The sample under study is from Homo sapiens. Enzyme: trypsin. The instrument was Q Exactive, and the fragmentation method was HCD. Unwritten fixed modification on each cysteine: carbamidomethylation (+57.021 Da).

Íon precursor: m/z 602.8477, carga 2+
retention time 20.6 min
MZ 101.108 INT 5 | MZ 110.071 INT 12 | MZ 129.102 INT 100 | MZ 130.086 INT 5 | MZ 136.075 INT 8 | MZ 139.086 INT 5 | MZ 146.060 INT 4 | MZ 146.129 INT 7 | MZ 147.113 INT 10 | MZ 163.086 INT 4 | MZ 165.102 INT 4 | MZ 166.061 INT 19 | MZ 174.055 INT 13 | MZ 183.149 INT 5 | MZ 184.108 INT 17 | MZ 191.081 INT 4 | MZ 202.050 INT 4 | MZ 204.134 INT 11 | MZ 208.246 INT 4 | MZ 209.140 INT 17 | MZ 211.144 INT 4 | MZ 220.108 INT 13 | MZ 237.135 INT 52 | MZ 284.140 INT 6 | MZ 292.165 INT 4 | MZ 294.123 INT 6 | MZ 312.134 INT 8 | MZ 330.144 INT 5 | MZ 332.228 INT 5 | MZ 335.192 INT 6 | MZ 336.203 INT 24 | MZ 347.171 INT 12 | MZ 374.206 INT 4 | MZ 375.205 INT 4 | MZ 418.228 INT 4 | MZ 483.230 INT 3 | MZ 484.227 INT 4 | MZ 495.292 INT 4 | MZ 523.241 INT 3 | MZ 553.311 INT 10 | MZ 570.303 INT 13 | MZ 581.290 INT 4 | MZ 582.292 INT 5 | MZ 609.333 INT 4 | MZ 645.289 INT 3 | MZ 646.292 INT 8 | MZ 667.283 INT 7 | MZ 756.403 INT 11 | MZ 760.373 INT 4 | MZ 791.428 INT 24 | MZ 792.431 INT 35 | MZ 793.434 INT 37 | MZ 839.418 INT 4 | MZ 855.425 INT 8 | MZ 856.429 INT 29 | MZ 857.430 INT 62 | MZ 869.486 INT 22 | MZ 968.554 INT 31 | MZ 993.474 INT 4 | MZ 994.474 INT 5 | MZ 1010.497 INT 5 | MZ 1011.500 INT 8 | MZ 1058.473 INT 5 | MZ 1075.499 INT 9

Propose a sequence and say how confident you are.
VHVIFNYKGK
Estimated probability: 0.99

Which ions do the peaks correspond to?
| m/z | ion |
|---|---|
| 101.108 | imm. K |
| 110.071 | imm. H |
| 129.102 | y1-H2O |
| 130.086 | y1-NH3 |
| 136.075 | imm. Y |
| 147.113 | y1 |
| 204.134 | y2 |
| 209.140 | a2 |
| 237.135 | b2 |
| 332.228 | y3 |
| 336.203 | b3 |
| 375.205 | int. IFN |
| 495.292 | y4 |
| 553.311 | y9(2+) |
| 609.333 | y5 |
| 756.403 | y6 |
| 856.429 | b7-NH3 |
| 869.486 | y7 |
| 968.554 | y8 |

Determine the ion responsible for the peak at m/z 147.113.
Assignment for m/z 147.113: y1, i.e. the last residue (K), charge 1+.

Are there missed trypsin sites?
Missed sites: 1, after K8.